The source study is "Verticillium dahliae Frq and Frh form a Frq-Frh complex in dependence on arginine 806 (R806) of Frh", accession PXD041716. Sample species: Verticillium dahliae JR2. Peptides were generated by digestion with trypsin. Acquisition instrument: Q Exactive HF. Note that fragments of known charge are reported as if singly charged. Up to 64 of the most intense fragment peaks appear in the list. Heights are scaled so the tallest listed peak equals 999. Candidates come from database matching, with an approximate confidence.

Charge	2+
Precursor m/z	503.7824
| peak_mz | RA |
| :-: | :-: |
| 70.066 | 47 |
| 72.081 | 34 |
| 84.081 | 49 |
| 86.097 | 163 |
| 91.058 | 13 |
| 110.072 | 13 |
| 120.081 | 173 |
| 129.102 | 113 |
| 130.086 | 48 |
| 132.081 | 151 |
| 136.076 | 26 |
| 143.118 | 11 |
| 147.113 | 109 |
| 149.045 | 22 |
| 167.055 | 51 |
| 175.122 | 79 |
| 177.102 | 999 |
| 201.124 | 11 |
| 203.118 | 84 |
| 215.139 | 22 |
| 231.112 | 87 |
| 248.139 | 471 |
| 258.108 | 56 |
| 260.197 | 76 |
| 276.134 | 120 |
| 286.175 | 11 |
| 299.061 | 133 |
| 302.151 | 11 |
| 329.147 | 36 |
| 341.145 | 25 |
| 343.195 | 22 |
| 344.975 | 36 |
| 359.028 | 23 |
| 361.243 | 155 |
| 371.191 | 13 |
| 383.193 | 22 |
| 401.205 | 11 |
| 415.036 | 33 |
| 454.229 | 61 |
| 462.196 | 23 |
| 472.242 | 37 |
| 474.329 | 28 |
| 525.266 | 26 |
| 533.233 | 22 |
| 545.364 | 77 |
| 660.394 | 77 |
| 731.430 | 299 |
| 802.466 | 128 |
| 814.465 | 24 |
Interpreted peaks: immonium K-NH3 (84.081), immonium L/I (86.097), immonium F (120.081), y1-H2O (129.102), y1-NH3 (130.086), y1 (147.113), a1 (177.102), int. IT (215.139), a2 (248.139), int. AAD (258.108), y2 (260.197), b2 (276.134), int. AIT (286.175), int. AADA (329.147), y3 (361.243), int. ADAI (371.191), int. DAIT (401.205), b4 (462.196), y4 (474.329), b5 (533.233), y5 (545.364), y6 (660.394), y7 (731.430), y8 (802.466)
Possible sequences:
1. [Carbamidomethyl]-FAADAITLK - good, 85%
Error: +0.7 ppm | Explained intensity: 75% | Taxon: Verticillium dahliae | Order not fixed by the main ion series: none